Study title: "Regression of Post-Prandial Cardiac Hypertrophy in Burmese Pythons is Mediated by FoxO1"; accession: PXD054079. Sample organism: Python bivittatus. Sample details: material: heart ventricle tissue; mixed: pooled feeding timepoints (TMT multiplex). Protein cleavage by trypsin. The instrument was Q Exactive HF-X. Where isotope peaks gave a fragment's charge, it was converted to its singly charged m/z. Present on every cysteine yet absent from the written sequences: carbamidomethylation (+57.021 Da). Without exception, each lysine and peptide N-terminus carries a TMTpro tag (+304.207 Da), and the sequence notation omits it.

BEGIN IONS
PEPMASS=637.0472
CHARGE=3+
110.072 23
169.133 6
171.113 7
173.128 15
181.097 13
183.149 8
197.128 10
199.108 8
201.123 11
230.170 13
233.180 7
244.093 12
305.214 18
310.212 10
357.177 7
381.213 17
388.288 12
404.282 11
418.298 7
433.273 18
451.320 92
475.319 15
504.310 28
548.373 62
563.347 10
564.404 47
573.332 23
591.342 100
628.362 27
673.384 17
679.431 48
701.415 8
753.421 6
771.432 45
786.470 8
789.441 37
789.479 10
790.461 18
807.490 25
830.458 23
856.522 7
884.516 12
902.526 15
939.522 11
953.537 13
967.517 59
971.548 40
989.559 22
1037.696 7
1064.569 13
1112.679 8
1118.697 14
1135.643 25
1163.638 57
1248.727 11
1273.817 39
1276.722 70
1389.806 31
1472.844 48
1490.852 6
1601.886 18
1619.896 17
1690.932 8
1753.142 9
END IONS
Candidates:
1) QASPTLSLQDLK [high]
PTMs: only the fixed ones | Monoisotopic mass: 1908.1177 Da | Mass error: +1.1 ppm | Cleavages seen: 10 of 11 | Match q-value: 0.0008 | From protein: Alpha-1-syntrophin (SNTA1, A0A9F2WJG2) | Location: 184-195 | Protein's organism: Python bivittatus | Neutral mass: 1908.120 Da | Residues whose order the peaks leave open: P4-T5
Assigned peaks: y1 451.32, y2 564.40, y3 679.43, y4 807.49, b1 433.27, b2 504.31, b3 591.34, b5 789.44, b6 902.53, b7 989.56, y4-H2O 789.48, y4-NH3 790.46, b3-H2O 573.33, b5-H2O 771.43, b6-H2O 884.52, b7-H2O 971.55, a3 563.35, internal PT-CO 171.11, internal LS-CO 173.13, internal PT-H2O 181.10, internal PT 199.11, internal LS 201.12, internal QD 244.09, internal LQD 357.18, whole tag 305.21